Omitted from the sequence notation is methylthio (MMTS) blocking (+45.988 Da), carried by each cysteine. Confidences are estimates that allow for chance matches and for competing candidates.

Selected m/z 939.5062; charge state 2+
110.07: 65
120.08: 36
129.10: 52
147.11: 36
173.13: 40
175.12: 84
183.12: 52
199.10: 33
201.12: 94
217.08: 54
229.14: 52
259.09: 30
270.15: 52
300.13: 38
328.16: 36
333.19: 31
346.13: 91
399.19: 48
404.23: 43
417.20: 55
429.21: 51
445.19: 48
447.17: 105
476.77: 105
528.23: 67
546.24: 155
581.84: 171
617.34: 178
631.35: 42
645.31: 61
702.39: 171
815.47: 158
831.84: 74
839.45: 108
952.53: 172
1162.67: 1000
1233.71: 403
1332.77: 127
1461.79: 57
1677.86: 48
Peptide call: VTSEEVAPLHLANLAGTR
ID confidence: confident, 99%
Formula: C81H136N24O27; Calculated mass: 1877.0007 Da; Precursor mass error: -1.5 ppm; Explained intensity: 82%; Bond coverage: 12 of 17; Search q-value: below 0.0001; Measured neutral mass: 1876.998 Da
Peak labels: y11 at 1162.67, y12 at 1233.71, y9 at 952.53, y11++ at 581.84, y7 at 702.39, y8 at 815.47, b5 at 546.24, y13 at 1332.77, y16++ at 839.45, internal-TSEE at 447.17, y9++ at 476.77, b2 at 201.12, internal-SEE at 346.13, y1 at 175.12, b5-H2O at 528.23, imm H at 110.07, b6 at 645.31, b4 at 417.20, internal-SE at 217.08, b4-H2O at 399.19, internal-SEEV at 445.19, y4 at 404.23, y6 at 631.35, a2 at 173.13, y3 at 333.19, internal-EE at 259.09

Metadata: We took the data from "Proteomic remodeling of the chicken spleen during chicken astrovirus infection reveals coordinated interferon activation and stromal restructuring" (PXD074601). The biological material was derived from Gallus gallus. Proteins were subjected to digestion with trypsin. Spectra were acquired on Q Exactive.